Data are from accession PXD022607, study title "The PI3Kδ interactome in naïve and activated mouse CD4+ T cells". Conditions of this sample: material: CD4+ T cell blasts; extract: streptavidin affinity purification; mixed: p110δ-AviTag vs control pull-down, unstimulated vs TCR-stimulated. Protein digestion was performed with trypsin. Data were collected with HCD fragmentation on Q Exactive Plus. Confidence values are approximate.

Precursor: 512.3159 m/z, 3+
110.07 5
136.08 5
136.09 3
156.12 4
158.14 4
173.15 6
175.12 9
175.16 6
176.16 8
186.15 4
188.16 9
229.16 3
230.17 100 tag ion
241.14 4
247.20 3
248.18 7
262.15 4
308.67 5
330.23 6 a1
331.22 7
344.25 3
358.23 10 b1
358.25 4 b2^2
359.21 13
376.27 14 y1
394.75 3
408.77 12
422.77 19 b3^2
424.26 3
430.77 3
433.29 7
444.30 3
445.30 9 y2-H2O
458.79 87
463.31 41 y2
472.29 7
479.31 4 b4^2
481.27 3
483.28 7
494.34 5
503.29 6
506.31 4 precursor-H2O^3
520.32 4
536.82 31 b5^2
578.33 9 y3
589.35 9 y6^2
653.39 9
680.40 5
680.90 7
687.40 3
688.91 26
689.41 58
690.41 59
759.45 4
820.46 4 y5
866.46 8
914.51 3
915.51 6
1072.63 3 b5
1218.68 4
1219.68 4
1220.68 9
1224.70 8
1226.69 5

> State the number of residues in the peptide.
It contains 7 residues.

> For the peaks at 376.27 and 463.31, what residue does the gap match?
The two peaks differ by 87.04; this matches serine (S), residue mass 87.03.

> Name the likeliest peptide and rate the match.
(+229.16)-QK(+229.16)ELDSK(+229.16)
Confidence: almost certain

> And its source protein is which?
Signal transducer and activator of transcription 1 (Stat1, P42225), residues 139 to 145.